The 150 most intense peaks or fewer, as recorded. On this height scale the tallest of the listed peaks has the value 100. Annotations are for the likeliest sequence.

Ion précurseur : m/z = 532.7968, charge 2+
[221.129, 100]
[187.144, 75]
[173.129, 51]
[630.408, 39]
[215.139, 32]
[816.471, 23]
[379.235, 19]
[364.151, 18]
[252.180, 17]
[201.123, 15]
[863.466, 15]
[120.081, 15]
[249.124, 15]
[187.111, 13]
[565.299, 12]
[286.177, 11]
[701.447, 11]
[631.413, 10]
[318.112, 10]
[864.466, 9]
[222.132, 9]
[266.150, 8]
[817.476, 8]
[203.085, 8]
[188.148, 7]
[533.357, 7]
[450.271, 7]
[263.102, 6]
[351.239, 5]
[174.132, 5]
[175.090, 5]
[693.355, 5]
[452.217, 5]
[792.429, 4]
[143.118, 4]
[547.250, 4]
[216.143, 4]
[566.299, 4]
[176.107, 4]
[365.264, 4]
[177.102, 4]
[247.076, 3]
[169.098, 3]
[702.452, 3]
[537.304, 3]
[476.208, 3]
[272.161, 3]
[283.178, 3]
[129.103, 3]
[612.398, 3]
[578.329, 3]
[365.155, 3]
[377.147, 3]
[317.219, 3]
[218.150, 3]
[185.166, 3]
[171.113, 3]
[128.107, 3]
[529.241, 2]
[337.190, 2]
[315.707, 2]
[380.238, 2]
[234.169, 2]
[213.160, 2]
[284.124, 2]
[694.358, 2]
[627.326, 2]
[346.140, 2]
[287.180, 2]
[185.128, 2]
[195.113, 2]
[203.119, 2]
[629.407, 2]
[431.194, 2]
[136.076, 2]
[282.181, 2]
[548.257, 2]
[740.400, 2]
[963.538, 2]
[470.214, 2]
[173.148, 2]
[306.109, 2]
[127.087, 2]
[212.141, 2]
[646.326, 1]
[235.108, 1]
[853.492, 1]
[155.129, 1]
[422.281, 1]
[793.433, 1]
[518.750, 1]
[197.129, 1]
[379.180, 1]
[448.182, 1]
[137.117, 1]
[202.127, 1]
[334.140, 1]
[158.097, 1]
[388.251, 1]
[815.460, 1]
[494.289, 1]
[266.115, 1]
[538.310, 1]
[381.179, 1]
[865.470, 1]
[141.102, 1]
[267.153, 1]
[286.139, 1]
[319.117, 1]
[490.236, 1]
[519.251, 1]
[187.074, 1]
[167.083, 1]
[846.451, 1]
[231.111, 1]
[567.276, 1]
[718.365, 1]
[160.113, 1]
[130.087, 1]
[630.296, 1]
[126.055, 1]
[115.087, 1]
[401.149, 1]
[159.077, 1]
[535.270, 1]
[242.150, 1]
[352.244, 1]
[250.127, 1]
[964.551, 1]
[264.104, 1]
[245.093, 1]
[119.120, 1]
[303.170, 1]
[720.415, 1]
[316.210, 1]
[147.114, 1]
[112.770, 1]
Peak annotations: 155.13 [y1+ +K[Label:13C(6)15N(2)]]; 252.18 [y2+ +P]; 365.26 [y3+ +L]; 630.41 [y6+ +PPA]; 315.71 [y6++]; 701.45 [y7+ +A]; 816.47 [y8+ +D]; 963.54 [y9+ +F]; 249.12 [b2+ +TF]; 364.15 [b3+ +D]; 137.12 [y1-H2O+]; 234.17 [y2-H2O+]; 231.11 [b2-H2O+]; 346.14 [b3-H2O+]; 221.13 [a2+]; 266.15 [APP internal]; 282.18 [PAL internal]; 284.12 [DAP internal]; 334.14 [FDA internal]; 337.19 [APPA internal]; 379.24 [PPAL internal]; 381.18 [DAPP internal]; 431.19 [FDAP internal]; 120.08 [imm(F)]; 222.13 [a2+ isotope]; 250.13 [b2+ isotope]; 267.15 [APP internal isotope]; 316.21 [y6++ isotope]; 365.16 [b3+ isotope]; 380.24 [PPAL internal isotope]; 631.41 [y6+ isotope]; 702.45 [y7+ isotope]; 817.48 [y8+ isotope]
Top hit: TFDAPPALPK[Label:13C(6)15N(2)]
Est. probability: 0.99
Alternatives: n/a
Elemental formula: C44[13C]6H77N9[15N]2O14 | Monoisotopic mass: 1063.5793 Da | Cleavages seen: 7 of 9 | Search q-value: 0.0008 | Protein match: Securin (PTTG1, O95997) | Protein positions: 49-58 | Precursor neutral mass: 1063.579 Da | Residues the ladder does not order: P5-A7

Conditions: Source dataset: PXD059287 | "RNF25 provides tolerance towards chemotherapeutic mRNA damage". Organism(s): Homo sapiens. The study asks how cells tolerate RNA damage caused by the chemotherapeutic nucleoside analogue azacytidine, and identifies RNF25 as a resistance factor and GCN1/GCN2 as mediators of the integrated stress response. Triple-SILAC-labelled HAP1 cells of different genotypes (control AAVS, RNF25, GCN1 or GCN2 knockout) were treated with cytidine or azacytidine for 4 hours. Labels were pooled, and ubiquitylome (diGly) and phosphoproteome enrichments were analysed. The sample: strain: HAP1; material: cells; dose: 5 µM; time: 4 hours; extract: diGly (ubiquitin remnant) peptide enrichment. The proteins were cleaved with trypsin. The fragmentation method was HCD, and the measurements were made on Q Exactive Plus.